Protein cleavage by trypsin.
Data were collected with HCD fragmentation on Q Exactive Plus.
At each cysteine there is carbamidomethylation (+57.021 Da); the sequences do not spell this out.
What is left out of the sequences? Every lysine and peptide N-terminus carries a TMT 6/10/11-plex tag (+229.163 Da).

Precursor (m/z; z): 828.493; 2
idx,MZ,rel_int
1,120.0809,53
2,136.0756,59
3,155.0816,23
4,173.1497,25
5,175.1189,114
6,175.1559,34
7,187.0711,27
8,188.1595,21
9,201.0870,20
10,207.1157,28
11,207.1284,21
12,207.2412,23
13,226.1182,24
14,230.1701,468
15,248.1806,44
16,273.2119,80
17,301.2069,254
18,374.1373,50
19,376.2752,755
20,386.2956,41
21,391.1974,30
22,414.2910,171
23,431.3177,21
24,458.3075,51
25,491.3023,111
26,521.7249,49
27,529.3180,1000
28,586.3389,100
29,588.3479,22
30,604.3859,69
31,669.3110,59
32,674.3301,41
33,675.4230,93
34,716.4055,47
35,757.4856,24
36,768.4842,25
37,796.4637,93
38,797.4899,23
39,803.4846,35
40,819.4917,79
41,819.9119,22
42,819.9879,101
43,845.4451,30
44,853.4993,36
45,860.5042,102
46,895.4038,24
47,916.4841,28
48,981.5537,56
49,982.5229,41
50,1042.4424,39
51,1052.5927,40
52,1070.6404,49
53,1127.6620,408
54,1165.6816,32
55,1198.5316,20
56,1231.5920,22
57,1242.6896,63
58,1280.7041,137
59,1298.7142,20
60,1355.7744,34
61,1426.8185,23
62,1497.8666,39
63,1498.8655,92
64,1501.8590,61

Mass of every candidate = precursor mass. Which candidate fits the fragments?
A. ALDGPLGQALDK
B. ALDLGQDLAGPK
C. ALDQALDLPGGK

ALDGPLGQALDK, labeled A.

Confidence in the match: 99%
Ion assignments:
529.3180,b3
376.2752,y1
230.1701,intact tag
1127.6620,y9
301.2069,b1
414.2910,b2
1280.7041,b11
491.3023,y2
860.5042,y6
819.9879,parent-H2O^2 isotope
586.3389,b4
675.4230,y4
273.2119,a1
819.4917,parent-H2O^2
604.3859,y3
1242.6896,y10
981.5537,b8
1070.6404,y8
386.2956,a2
1052.5927,b9
853.4993,b7
803.4846,y5
1355.7744,y11
1165.6816,b10
155.0816,internal GP